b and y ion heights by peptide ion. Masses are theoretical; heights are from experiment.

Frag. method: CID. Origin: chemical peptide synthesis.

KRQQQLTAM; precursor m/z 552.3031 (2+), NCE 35
-----
ion 221.095: 0.062 <y2>
ion 285.203: 0.062 <b2>
ion 322.143: 0.072 <y3>
ion 335.193: 0.010 <b5++>
ion 391.735: 0.165 <b6++>
ion 413.262: 0.124 <b3>
ion 435.227: 0.093 <y4>
ion 442.259: 0.361 <b7++>
ion 477.778: 1.000 <b8++>
ion 488.256: 0.155 <y8++>
ion 541.320: 0.103 <b4>
ion 563.286: 0.021 <y5>
ion 669.379: 0.175 <b5>
ion 691.344: 0.010 <y6>
ion 782.463: 0.361 <b6>
ion 819.403: 0.021 <y7>
ion 883.511: 0.052 <b7>
ion 954.548: 0.031 <b8>
ion 975.504: 0.062 <y8>
-----

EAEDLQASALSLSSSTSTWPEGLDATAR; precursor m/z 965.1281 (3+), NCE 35
-----
ion 347.204: 0.010 <y3>
ion 418.241: 0.030 <y4>
ion 465.238: 0.100 <y9++>
ion 533.268: 0.060 <y5>
ion 558.241: 0.090 <b5>
ion 608.801: 0.010 <y11++>
ion 646.352: 0.020 <y6>
ion 652.318: 0.020 <y12++>
ion 686.299: 0.050 <b6>
ion 702.841: 0.040 <y13++>
ion 703.373: 0.080 <y7>
ion 746.357: 0.030 <y14++>
ion 757.336: 0.060 <b7>
ion 789.873: 0.040 <y15++>
ion 832.416: 0.080 <y8>
ion 833.389: 0.170 <y16++>
ion 844.368: 0.070 <b8>
ion 889.931: 0.070 <y17++>
ion 915.405: 0.150 <b9>
ion 929.469: 1.000 <y9>
ion 933.447: 0.340 <y18++>
ion 989.989: 0.030 <y19++>
ion 1025.508: 0.040 <y20++>
ion 1028.490: 0.180 <b10>
ion 1069.024: 0.030 <y21++>
ion 1104.543: 0.080 <y22++>
ion 1115.521: 0.210 <b11>
ion 1168.572: 0.030 <y23++>
ion 1216.596: 0.060 <y11>
ion 1225.114: 0.020 <y24++>
ion 1228.606: 0.080 <b12>
ion 1282.627: 0.030 <y25++>
ion 1303.628: 0.050 <y12>
ion 1315.638: 0.050 <b13>
ion 1347.149: 0.030 <y26++>
ion 1382.667: 0.010 <y27++>
ion 1404.675: 0.020 <y13>
ion 1491.707: 0.010 <y14>
ion 1778.829: 0.020 <b18>
ion 1964.908: 0.030 <b19>
-----

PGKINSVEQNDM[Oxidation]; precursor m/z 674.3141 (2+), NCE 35
-----
ion 281.080: 0.080 <y2>
ion 283.176: 0.060 <b3>
ion 395.123: 0.120 <y3>
ion 396.261: 0.150 <b4>
ion 477.256: 0.020 <b9++>
ion 510.303: 0.180 <b5>
ion 523.182: 0.160 <y4>
ion 534.278: 0.050 <b10++>
ion 591.791: 1.000 <b11++>
ion 597.336: 0.090 <b6>
ion 625.788: 0.050 <y11++>
ion 652.224: 0.230 <y5>
ion 696.404: 0.530 <b7>
ion 751.293: 0.060 <y6>
ion 825.446: 0.300 <b8>
ion 838.325: 0.110 <y7>
ion 952.368: 0.090 <y8>
ion 953.505: 0.220 <b9>
ion 1065.452: 0.030 <y9>
ion 1067.548: 0.110 <b10>
ion 1182.575: 0.160 <b11>
ion 1193.547: 0.010 <y10>
-----

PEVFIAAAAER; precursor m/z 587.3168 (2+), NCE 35
-----
ion 175.119: 0.040 <y1>
ion 227.103: 0.450 <b2>
ion 304.162: 0.060 <y2>
ion 326.171: 0.520 <b3>
ion 375.199: 0.170 <y3>
ion 424.735: 0.010 <y8++>
ion 446.236: 0.360 <y4>
ion 473.239: 0.420 <b4>
ion 474.269: 0.130 <y9++>
ion 517.273: 0.570 <y5>
ion 538.790: 0.050 <y10++>
ion 657.361: 0.290 <b6>
ion 701.394: 0.660 <y7>
ion 728.398: 0.210 <b7>
ion 799.435: 0.130 <b8>
ion 848.462: 1.000 <y8>
ion 870.472: 0.080 <b9>
ion 947.531: 0.730 <y9>
ion 999.515: 0.050 <b10>
ion 1076.573: 0.070 <y10>
-----

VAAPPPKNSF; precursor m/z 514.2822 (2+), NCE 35
-----
ion 166.086: 0.010 <y1>
ion 171.113: 0.080 <b2>
ion 242.150: 0.140 <b3>
ion 253.118: 0.010 <y2>
ion 339.203: 0.020 <b4>
ion 345.184: 0.020 <y6++>
ion 393.711: 1.000 <y7++>
ion 429.229: 0.570 <y8++>
ion 431.743: 0.050 <b9++>
ion 592.309: 0.010 <y5>
ion 689.362: 0.090 <y6>
ion 775.446: 0.010 <b8>
ion 786.414: 0.430 <y7>
ion 857.452: 0.050 <y8>
ion 862.478: 0.040 <b9>
-----

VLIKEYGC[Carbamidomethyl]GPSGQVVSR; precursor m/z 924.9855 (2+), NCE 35
-----
ion 262.151: 0.030 <y2>
ion 326.244: 0.050 <b3>
ion 361.219: 0.110 <y3>
ion 443.741: 0.020 <y9++>
ion 454.339: 0.060 <b4>
ion 460.288: 0.120 <y4>
ion 482.252: 0.030 <b8++>
ion 510.763: 0.020 <b9++>
ion 552.267: 0.010 <y11++>
ion 583.381: 0.250 <b5>
ion 588.346: 0.080 <y5>
ion 602.805: 0.020 <b11++>
ion 631.316: 0.010 <b12++>
ion 633.798: 0.050 <y12++>
ion 645.368: 0.220 <y6>
ion 695.345: 0.060 <b13++>
ion 698.320: 0.030 <y13++>
ion 732.400: 0.050 <y7>
ion 744.879: 0.260 <b14++>
ion 746.445: 0.350 <b6>
ion 762.367: 0.790 <y14++>
ion 794.414: 0.040 <b15++>
ion 803.466: 0.130 <b7>
ion 818.909: 0.740 <y15++>
ion 829.453: 0.420 <y8>
ion 875.451: 0.170 <y16++>
ion 886.474: 0.650 <y9>
ion 963.497: 0.170 <b8>
ion 1020.518: 0.150 <b9>
ion 1046.505: 0.390 <y10>
ion 1103.526: 1.000 <y11>
ion 1117.571: 0.010 <b10>
ion 1204.603: 0.050 <b11>
ion 1261.625: 0.100 <b12>
ion 1266.590: 0.900 <y12>
ion 1389.683: 0.090 <b13>
ion 1395.632: 0.630 <y13>
ion 1488.752: 0.100 <b14>
ion 1523.727: 0.090 <y14>
ion 1587.820: 0.140 <b15>
ion 1636.811: 0.020 <y15>
ion 1674.852: 0.080 <b16>
-----

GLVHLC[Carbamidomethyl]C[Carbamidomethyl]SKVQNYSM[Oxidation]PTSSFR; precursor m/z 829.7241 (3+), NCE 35
-----
ion 407.240: 0.177 <b4>
ion 409.219: 0.059 <y3>
ion 464.713: 0.029 <y8++>
ion 496.251: 0.088 <y4>
ion 520.324: 0.206 <b5>
ion 528.260: 0.088 <b9++>
ion 577.794: 0.147 <b10++>
ion 597.299: 0.088 <y5>
ion 603.266: 0.029 <y10++>
ion 641.823: 0.206 <b11++>
ion 667.296: 0.147 <y11++>
ion 680.355: 0.177 <b6>
ion 694.352: 1.000 <y6>
ion 698.845: 0.177 <b12++>
ion 716.830: 0.088 <y12++>
ion 780.877: 0.353 <y13++>
ion 840.385: 0.088 <b7>
ion 841.387: 0.177 <y7>
ion 897.410: 0.323 <b15++>
ion 904.409: 0.147 <y15++>
ion 927.418: 0.147 <b8>
ion 928.419: 0.647 <y8>
ion 984.424: 0.824 <y16++>
ion 996.460: 0.059 <b17++>
ion 1039.976: 0.059 <b18++>
ion 1040.966: 0.794 <y17++>
ion 1055.512: 0.147 <b9>
ion 1083.492: 0.029 <b19++>
ion 1091.483: 0.265 <y9>
ion 1109.495: 0.500 <y18++>
ion 1154.581: 0.118 <b10>
ion 1157.027: 0.088 <b20++>
ion 1205.526: 0.323 <y10>
ion 1333.584: 0.147 <y11>
ion 1396.682: 0.088 <b12>
ion 1432.653: 0.088 <y12>
-----

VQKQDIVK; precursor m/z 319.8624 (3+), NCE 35
-----
ion 147.113: 0.089 <y1>
ion 228.134: 0.267 <b2>
ion 246.181: 0.244 <y2>
ion 300.161: 0.156 <b5++>
ion 301.679: 0.511 <y5++>
ion 356.229: 0.111 <b3>
ion 359.265: 0.222 <y3>
ion 365.727: 1.000 <y6++>
ion 406.237: 0.022 <b7++>
ion 429.756: 0.911 <y7++>
ion 474.292: 0.089 <y4>
ion 599.315: 0.044 <b5>
ion 602.351: 0.022 <y5>
-----

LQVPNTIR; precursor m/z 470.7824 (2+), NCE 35
-----
ion 242.150: 0.630 <b2>
ion 341.218: 0.470 <b3>
ion 350.211: 0.040 <y6++>
ion 414.240: 0.030 <y7++>
ion 600.346: 1.000 <y5>
ion 699.415: 0.730 <y6>
ion 766.446: 0.020 <b7>
-----

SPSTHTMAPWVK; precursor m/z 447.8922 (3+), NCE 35
-----
ion 185.092: 0.194 <b2>
ion 265.160: 0.016 <y4++>
ion 306.143: 0.032 <b6++>
ion 371.663: 0.065 <b7++>
ion 373.172: 0.032 <b4>
ion 407.182: 0.048 <b8++>
ion 416.723: 0.113 <y7++>
ion 485.252: 0.048 <y8++>
ion 510.231: 0.048 <b5>
ion 529.313: 0.129 <y4>
ion 535.776: 0.032 <y9++>
ion 548.748: 0.032 <b10++>
ion 579.292: 1.000 <y10++>
ion 600.350: 0.113 <y5>
ion 611.278: 0.032 <b6>
ion 627.819: 0.161 <y11++>
ion 731.391: 0.048 <y6>
ion 832.439: 0.016 <y7>
-----

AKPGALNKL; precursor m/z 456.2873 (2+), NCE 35
-----
ion 200.139: 0.220 <b2>
ion 260.197: 0.050 <y2>
ion 297.192: 0.010 <b3>
ion 308.195: 0.020 <y6++>
ion 354.214: 0.020 <b4>
ion 356.721: 0.430 <y7++>
ion 374.240: 0.040 <y3>
ion 390.740: 0.120 <b8++>
ion 420.769: 0.010 <y8++>
ion 425.251: 0.100 <b5>
ion 487.324: 0.050 <y4>
ion 538.335: 0.060 <b6>
ion 558.361: 0.010 <y5>
ion 615.382: 0.040 <y6>
ion 652.378: 0.110 <b7>
ion 712.435: 1.000 <y7>
ion 780.473: 0.080 <b8>
-----